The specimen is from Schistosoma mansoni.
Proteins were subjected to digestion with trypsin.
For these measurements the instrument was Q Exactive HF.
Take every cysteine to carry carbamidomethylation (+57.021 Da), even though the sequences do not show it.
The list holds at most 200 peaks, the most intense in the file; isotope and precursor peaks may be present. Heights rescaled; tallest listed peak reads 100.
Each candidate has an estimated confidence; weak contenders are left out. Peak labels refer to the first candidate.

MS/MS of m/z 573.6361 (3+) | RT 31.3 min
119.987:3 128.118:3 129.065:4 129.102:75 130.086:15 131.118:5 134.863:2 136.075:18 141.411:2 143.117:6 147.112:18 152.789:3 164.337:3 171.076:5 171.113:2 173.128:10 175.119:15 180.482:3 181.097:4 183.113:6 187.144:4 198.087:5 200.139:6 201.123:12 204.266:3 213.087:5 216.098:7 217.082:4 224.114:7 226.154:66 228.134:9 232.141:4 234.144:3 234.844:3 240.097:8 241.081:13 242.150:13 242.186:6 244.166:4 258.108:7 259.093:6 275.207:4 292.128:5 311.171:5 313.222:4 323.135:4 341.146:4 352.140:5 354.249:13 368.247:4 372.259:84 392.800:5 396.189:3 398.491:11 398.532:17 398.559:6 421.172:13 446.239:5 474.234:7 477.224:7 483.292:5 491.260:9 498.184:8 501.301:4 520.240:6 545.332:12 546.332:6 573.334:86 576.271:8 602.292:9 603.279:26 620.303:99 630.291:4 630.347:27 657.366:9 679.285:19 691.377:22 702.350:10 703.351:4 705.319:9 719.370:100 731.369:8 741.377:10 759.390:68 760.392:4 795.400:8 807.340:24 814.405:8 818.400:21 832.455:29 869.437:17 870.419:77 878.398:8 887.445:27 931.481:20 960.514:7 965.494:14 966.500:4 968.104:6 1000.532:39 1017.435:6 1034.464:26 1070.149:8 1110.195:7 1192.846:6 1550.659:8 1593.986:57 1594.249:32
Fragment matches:
129.102,y1-H2O
130.086,y1-NH3
136.075,Y immonium
147.112,y1
183.113,b2-NH3
200.139,b2
226.154,int(PK)
240.097,int(QE-H2O)
241.081,int(EE-H2O)
242.150,y4-H2O 2+
258.108,int(QE)
259.093,int(EE)
275.207,y2
292.128,int(YQ)
354.249,y3-H2O
372.259,y3
421.172,int(YQE)
474.234,b4-NH3
483.292,y4-H2O
491.260,b4
501.301,y4
520.240,int(YQEV)
602.292,b5-H2O
603.279,b5-NH3
620.303,b5
630.347,y5
691.377,a6
702.350,b6-NH3
703.351,b6-NH3 isotope
719.370,b6
741.377,y6-H2O
759.390,y6
760.392,y6 isotope
832.455,b7
869.437,y7-H2O
870.419,y7-NH3
887.445,y7
960.514,b8
1000.532,y8
What it could be:
- KAYQEVLQEEEPKK 0.99
Calculated monoisotopic mass: 1717.8887 Da | Backbone bonds with an ion: 11 of 13 | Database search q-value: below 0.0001
Looks chimeric with: IGGIQSDNMGR, 2+, precursor 574.28. Ions: b2 171.113, y1 175.119, b3 228.134, y2 232.141, y4 477.224, y6 679.285, y7 807.340, y10 1034.464